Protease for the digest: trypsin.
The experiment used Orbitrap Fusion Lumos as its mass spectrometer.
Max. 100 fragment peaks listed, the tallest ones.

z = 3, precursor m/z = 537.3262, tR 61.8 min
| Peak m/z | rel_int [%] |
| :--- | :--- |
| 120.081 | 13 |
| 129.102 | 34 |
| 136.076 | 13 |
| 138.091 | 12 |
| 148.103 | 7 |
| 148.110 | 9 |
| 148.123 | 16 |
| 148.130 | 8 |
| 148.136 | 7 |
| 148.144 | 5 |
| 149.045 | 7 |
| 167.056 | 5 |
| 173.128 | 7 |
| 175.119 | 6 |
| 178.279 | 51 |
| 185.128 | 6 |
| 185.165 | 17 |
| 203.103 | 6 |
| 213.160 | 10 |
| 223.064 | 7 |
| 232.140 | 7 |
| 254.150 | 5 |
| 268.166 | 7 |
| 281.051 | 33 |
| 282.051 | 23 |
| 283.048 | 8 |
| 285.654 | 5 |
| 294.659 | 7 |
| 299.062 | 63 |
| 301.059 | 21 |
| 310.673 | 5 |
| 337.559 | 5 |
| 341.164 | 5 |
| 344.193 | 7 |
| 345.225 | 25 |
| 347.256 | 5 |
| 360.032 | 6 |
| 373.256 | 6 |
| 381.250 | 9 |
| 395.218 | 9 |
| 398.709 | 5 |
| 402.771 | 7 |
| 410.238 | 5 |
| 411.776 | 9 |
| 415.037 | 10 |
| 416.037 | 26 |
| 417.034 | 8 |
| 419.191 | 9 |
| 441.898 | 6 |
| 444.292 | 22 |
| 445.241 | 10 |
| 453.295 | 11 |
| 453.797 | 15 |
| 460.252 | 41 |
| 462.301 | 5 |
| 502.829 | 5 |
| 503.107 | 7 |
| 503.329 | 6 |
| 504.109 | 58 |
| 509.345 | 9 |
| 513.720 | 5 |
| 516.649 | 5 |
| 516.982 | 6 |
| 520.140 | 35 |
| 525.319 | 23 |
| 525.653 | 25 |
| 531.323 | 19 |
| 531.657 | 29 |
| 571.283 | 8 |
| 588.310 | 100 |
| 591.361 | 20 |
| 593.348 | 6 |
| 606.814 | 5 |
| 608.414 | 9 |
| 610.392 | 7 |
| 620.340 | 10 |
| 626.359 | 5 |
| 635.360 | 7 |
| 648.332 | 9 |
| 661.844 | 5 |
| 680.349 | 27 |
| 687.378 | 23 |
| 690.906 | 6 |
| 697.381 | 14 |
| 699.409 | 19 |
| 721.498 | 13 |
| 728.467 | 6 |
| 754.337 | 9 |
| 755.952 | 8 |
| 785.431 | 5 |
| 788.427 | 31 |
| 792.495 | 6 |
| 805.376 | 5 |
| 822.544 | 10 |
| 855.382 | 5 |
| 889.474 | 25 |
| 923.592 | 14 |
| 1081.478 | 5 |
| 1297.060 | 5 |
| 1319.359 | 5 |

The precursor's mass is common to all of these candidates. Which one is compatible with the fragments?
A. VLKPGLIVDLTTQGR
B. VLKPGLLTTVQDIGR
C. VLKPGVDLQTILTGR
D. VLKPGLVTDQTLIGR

B, i.e. VLKPGLLTTVQDIGR. For the b and y ions, the match counts are 10 for A, 21 for B, 6 for C and 8 for D.

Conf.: confident
Peak annotations: 588.310 y5 | 460.252 y4 | 788.427 y7 | 531.657 prec-H2O+++ 13C | 345.225 y3 | 889.474 y8 | 687.378 y6 | 699.409 y13++ | 531.323 prec-H2O+++ | 185.165 a2 | 923.592 b9 | 721.498 b7 | 453.295 b9-H2O++ | 213.160 b2 | 822.544 b8 | 445.241 y8++ | 381.250 int PGLL | 608.414 b6 | 411.776 b8++ | 571.283 y5-NH3 | 755.952 y14++ | 294.659 y5++ | 344.193 y6++ | 268.166 int PGL | 635.360 y12++ | 402.771 b8-H2O++ | 232.140 y2 | 175.119 y1 | 503.329 b10-H2O++ 13C | 462.301 b9++ | 285.654 y5-H2O++ | 626.359 y12-H2O++ | 502.829 b10-H2O++